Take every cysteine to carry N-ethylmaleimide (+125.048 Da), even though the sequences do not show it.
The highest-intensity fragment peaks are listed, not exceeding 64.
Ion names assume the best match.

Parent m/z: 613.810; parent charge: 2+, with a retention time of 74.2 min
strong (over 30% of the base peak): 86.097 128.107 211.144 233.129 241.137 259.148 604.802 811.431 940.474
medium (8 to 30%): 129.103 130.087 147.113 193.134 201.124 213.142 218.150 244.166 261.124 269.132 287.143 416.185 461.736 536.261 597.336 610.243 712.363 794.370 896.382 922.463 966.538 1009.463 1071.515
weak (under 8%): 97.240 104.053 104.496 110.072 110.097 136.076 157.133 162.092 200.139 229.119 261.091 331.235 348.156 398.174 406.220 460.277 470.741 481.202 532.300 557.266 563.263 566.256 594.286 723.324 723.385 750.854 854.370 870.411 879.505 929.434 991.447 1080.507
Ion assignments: Imm-L/I at 86.10, Imm-M at 104.05, Imm-H at 110.07, a1 at 128.11, y1-H2O at 129.10, y1-NH3 at 130.09, y1 at 147.11, y2-H2O at 200.14, y2-NH3 at 201.12, y2 at 218.15, int EV at 229.12, a2 at 259.15, int ME at 261.09, b2-H2O at 269.13, b2 at 287.14, y3 at 331.24, b3-H2O at 398.17, y7²⁺ at 406.22, b3 at 416.19, y4 at 460.28, y8-H2O²⁺ at 461.74, y8²⁺ at 470.74, int EVDH at 481.20, y9²⁺ at 536.26, y5 at 597.34, precursor-H2O²⁺ at 604.80, y6 at 712.36, y7 at 811.43, b7 at 896.38, y8-H2O at 922.46, y8 at 940.47, b8 at 1009.46, y9 at 1071.52, b9 at 1080.51
Peptide call: [+42.0106]-LMEVDHEIAK (weak, 60%)
Measured neutral mass: 1225.605 Da

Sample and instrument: organism=Drosophila melanogaster. Sample conditions: strain: S2R+; material: cells; silac mix: Hakai knockdown (heavy) vs lacZ control knockdown (light), forward. Enzymatic digestion was performed using trypsin. Data were collected with HCD fragmentation on Q Exactive Plus.